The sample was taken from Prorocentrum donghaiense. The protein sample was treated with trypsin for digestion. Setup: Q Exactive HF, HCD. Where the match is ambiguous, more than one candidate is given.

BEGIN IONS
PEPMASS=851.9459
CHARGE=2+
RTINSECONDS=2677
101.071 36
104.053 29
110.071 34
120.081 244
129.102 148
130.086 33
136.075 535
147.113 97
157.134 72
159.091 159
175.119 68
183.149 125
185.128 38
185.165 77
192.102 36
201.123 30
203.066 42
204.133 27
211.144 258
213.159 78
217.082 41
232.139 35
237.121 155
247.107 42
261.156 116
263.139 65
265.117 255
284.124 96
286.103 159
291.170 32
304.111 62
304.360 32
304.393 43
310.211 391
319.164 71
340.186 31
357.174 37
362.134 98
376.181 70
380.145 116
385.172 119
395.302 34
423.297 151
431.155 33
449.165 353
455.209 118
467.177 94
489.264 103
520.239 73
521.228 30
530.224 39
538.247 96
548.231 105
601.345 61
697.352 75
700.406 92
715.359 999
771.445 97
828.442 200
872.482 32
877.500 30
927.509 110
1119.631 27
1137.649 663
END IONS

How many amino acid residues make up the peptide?
The peptide has 16 residues.

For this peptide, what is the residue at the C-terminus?
K, lysine.

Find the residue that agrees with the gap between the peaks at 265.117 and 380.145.
Here the gap is 115.028, a match for aspartate (D) with its residue mass of 115.027.

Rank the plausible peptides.
YTDSVPLVIPEIN(+0.98)GGK
Conf.: 99%

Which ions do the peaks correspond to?
129.102: y1-H2O+
130.086: y1-NH3+
136.075: imm(Y)
147.113: y1+
183.149: internal-PL-CO
185.165: internal-LV-CO
203.066: internal-DS
204.133: y2+
211.144: internal-PL
213.159: internal-LV
217.082: internal-TD
237.121: a2+
247.107: b2-H2O+
261.156: y3+
265.117: b2+
286.103: internal-TDS-H2O
304.111: internal-TDS
310.211: internal-VPL
340.186: internal-IPE
362.134: b3-H2O+
376.181: y4+
380.145: b3+
423.297: internal-PLVI
449.165: b4-H2O+
455.209: internal-PEIN(+0.98)
467.177: b4+
489.264: y5+
548.231: b5-H2O+
697.352: y7-H2O+
715.359: y7+
828.442: y8+
927.509: y9+
1119.631: y11-H2O+
1137.649: y11+

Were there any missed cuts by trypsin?
Zero.

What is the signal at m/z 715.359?
That peak, m/z 715.359, is y7+: the last 7 residues (PEINGGK), charge 1+.